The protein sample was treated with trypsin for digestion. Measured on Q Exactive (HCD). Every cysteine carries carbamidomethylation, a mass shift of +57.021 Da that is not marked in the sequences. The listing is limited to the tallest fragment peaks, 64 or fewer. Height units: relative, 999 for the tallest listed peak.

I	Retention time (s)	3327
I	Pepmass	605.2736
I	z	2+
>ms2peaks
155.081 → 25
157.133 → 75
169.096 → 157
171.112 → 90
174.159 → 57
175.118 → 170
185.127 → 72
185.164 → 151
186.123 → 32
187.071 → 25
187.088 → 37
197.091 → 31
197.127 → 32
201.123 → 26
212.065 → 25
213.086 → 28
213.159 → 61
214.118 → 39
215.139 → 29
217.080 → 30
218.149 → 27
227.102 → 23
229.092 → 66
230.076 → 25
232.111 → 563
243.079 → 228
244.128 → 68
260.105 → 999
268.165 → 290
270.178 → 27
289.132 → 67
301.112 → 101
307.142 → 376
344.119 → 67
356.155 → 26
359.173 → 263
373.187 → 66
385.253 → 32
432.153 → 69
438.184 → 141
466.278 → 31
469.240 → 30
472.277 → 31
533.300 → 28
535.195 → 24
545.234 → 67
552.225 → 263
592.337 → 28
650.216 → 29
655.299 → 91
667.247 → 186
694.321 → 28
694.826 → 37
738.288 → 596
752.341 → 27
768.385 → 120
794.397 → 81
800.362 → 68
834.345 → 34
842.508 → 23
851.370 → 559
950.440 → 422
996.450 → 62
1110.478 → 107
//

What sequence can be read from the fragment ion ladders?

The neutral mass is 1208.533 Da for the 2+ precursor at m/z 605.2736.

y fragments, read from the C-terminus, starting with one water and one proton (19.018):
y2 307.142: +288.124 = maybe C(+57.02) + K; order not shown
y3 438.184: +131.042 = M
y4 552.225: +114.041 = N
y5 667.247: +115.022 = D
y6 738.288: +71.041 = A
y7 851.370: +113.082 = L/I
y8 950.440: +99.070 = V
y9 1110.478: +160.038 = C(+57.02)
Delta (MH+ - last y): 99.06 = V

The b ions, taken from the N-terminus, build up from a proton (1.007):
b2 260.105: +259.098 = maybe C(+57.02) + V, or M + Q; order not shown
b3 359.173: +99.068 = V

So far the sequence reads VCVLADNM[288.124 Da], with masses in place of the unread parts. Mass does not tell L from I, so L stands for either.

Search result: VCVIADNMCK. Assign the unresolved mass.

Gap 288.124 -> C(cam)K (288.126)
Calculated mass 1208.535 Da; observed 1208.533 Da.

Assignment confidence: 0.99
Ion assignments: y2 (307.142); y3 (438.184); y4 (552.225); y5 (667.247); y6 (738.288); y7 (851.370); y8 (950.440); y9 (1110.478); b2 (260.105); b3 (359.173); y2-18 (289.132); y4-17 (535.195); y7-17 (834.345); a2 (232.111); internal-IA-28 (157.133); internal-IA (185.127); internal-VI-28 (185.164); internal-AD (187.071); internal-VI (213.159); internal-DN (230.076); internal-ADN (301.112); internal-CVI (373.187); internal-ADNM (432.153)